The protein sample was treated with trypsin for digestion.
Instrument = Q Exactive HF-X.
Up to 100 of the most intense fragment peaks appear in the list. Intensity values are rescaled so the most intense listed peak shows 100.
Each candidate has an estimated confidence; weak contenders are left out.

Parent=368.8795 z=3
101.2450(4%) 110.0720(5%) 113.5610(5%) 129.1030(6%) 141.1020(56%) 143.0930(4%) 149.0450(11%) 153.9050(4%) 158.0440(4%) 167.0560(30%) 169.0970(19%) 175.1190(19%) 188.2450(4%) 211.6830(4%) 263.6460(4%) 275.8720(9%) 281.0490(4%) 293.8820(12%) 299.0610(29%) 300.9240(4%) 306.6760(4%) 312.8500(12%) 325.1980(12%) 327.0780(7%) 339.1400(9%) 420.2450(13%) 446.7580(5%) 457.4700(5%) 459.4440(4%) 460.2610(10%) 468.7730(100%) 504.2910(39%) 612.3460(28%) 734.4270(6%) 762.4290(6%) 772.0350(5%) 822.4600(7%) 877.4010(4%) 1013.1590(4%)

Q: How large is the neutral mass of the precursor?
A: Multiplying (m/z − 1.00728) by 3 gives a neutral mass of 1103.617 Da.

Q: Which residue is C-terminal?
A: R = arginine.

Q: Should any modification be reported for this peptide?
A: No, there is none to report.

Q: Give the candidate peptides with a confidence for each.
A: PAPARPPTAAR
Estimated probability: 0.99

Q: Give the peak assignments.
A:
- a2+, 141.10
- b2+, 169.10
- y1+, 175.12
- y6++, 306.68
- y9+++, 312.85
- internal PAR, 325.20
- y8++, 420.25
- y9-NH3++, 460.26
- y9++, 468.77
- y10++, 504.29
- y6+, 612.35
- y8-NH3+, 822.46